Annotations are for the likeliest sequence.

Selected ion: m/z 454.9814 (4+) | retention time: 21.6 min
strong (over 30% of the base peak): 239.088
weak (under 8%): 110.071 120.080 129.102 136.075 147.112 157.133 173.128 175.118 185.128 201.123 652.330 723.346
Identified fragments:
m/z 147.112: y1 +K
m/z 201.123: b2 +SI
m/z 129.102: y1-H2O
m/z 173.128: a2
Peptide: SIMAQMEQGSEKPRPK - 50%; alternatively something else - 50%

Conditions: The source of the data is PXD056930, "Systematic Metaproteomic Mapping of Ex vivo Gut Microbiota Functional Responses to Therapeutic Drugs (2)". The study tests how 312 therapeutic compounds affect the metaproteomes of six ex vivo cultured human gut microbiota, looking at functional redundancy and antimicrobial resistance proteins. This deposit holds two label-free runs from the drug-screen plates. Recorded for this sample: organism: human gut metagenome; material: feces (ex vivo cultured gut microbiota). The proteins had been digested by trypsin. The spectra come from Orbitrap Exploris 480, and fragmentation was by HCD.